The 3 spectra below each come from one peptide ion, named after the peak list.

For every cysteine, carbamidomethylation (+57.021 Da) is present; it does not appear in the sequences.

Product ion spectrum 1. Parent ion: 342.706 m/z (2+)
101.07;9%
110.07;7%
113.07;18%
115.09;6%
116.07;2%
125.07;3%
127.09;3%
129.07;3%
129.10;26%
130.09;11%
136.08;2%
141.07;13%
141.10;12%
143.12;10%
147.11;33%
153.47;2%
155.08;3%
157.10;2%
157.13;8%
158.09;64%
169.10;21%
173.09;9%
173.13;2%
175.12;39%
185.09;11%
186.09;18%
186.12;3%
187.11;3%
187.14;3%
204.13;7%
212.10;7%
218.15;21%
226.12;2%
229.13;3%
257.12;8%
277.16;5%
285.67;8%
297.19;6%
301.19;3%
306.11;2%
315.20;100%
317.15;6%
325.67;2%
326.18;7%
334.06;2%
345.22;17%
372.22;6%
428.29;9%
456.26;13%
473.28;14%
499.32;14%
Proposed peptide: NAALPAK, 0.95
PTMs: none; Calculated monoisotopic mass: 683.3966 Da; Share of listed intensity explained: 57%; Bond coverage: 5 of 6; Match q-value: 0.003; Neutral mass: 683.397 Da; Order not fixed by the main ion series: N1-A2
Identified fragments:
101.07;9% = ?
110.07;7% = ?
113.07;18% = ?
115.09;6% = ?
116.07;2% = ?
125.07;3% = ?
127.09;3% = ?
129.07;3% = ?
129.10;26% = y1-18
130.09;11% = y1-17
136.08;2% = ?
141.07;13% = ?
141.10;12% = internal-PA-28
143.12;10% = ?
147.11;33% = y1
153.47;2% = ?
155.08;3% = ?
157.10;2% = ?
157.13;8% = ?
158.09;64% = a2
169.10;21% = internal-PA
173.09;9% = ?
173.13;2% = ?
175.12;39% = ?
185.09;11% = ?
186.09;18% = b2
186.12;3% = ?
187.11;3% = ?
187.14;3% = ?
204.13;7% = ?
212.10;7% = ?
218.15;21% = y2
226.12;2% = ?
229.13;3% = a3
257.12;8% = b3
277.16;5% = ?
285.67;8% = ?
297.19;6% = y3-18
301.19;3% = ?
306.11;2% = ?
315.20;100% = y3
317.15;6% = ?
325.67;2% = ?
326.18;7% = ?
334.06;2% = ?
345.22;17% = ?
372.22;6% = ?
428.29;9% = y4
456.26;13% = ?
473.28;14% = ?
499.32;14% = y5

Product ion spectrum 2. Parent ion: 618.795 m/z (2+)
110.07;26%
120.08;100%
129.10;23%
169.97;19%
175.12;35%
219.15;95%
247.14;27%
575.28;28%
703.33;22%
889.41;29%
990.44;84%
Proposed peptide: VFTDAQGEVDR, 0.99
PTMs: none; Calculated monoisotopic mass: 1235.5782 Da; Share of listed intensity explained: 86%; Bond coverage: 5 of 10; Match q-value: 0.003; Neutral mass: 1235.575 Da; Order not fixed by the main ion series: V1-F2, D4-A5, G7-D10
Identified fragments:
110.07;26% = ?
120.08;100% = immonium F
129.10;23% = ?
169.97;19% = ?
175.12;35% = y1
219.15;95% = a2
247.14;27% = b2
575.28;28% = y5
703.33;22% = y6
889.41;29% = y8
990.44;84% = y9

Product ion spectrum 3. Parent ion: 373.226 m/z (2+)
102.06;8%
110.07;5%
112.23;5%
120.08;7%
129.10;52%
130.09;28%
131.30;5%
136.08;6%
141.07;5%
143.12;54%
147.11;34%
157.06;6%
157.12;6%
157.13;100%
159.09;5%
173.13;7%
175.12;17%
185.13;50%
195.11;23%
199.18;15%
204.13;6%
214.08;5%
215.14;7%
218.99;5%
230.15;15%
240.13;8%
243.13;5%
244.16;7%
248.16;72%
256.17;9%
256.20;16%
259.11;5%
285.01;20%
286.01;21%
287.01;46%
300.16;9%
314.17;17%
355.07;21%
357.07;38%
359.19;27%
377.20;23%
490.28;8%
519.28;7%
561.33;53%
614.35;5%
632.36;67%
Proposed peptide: LAALETK, 0.95
PTMs: none; Calculated monoisotopic mass: 744.4382 Da; Share of listed intensity explained: 61%; Bond coverage: 6 of 6; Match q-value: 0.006; Neutral mass: 744.437 Da; Order not fixed by the main ion series: none
Identified fragments:
102.06;8% = immonium E
110.07;5% = ?
112.23;5% = ?
120.08;7% = ?
129.10;52% = y1-18
130.09;28% = y1-17
131.30;5% = ?
136.08;6% = ?
141.07;5% = ?
143.12;54% = ?
147.11;34% = y1
157.06;6% = ?
157.12;6% = ?
157.13;100% = a2
159.09;5% = ?
173.13;7% = ?
175.12;17% = ?
185.13;50% = b2
195.11;23% = ?
199.18;15% = ?
204.13;6% = ?
214.08;5% = ?
215.14;7% = internal-LE-28
218.99;5% = ?
230.15;15% = y2-18
240.13;8% = ?
243.13;5% = internal-LE
244.16;7% = ?
248.16;72% = y2
256.17;9% = b3
256.20;16% = ?
259.11;5% = ?
285.01;20% = ?
286.01;21% = ?
287.01;46% = ?
300.16;9% = ?
314.17;17% = internal-ALE
355.07;21% = ?
357.07;38% = ?
359.19;27% = y3-18
377.20;23% = y3
490.28;8% = y4
519.28;7% = ?
561.33;53% = y5
614.35;5% = y6-18
632.36;67% = y6

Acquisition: Proteins were subjected to digestion with trypsin. The instrument in this experiment was Q Exactive HF; ions were fragmented by HCD.